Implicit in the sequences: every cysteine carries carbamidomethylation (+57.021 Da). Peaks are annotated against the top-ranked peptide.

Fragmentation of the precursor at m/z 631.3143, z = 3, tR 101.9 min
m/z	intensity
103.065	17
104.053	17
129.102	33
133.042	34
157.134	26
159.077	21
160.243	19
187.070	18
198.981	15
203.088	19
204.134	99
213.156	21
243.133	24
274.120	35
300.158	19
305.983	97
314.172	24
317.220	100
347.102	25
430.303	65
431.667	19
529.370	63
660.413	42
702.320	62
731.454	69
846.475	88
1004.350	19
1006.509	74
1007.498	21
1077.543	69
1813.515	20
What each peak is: 204.134 = y2 +GK; 317.220 = y3 +L; 430.303 = y4 +I; 529.370 = y5 +V; 660.413 = y6 +M; 731.454 = y7 +A; 846.475 = y8 +D; 1006.509 = y9 +C; 1077.543 = y10 +A; 187.070 = b2 +AD; 300.158 = b3 +L; 702.320 = b7; 129.102 = y1-H2O; 159.077 = a2; 243.133 = internal-LE; 274.120 = internal-AMA; 314.172 = internal-LEA; 347.102 = internal-ACD; 104.053 = imm M; 133.042 = imm C(cam)
Peptide: ADLEAMAIACDAMVILGK
Match confidence: 99%
Mods: only the fixed ones; Share of listed intensity explained: 77%; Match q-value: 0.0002

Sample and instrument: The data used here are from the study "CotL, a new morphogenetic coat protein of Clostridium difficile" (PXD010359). Origin (species): Clostridioides difficile 630. Experimental condition: strain: 630; material: spores; extract: total spore proteins, urea 8 M. The proteins were cleaved with trypsin. Acquisition details: instrument Q Exactive HF, fragmentation HCD.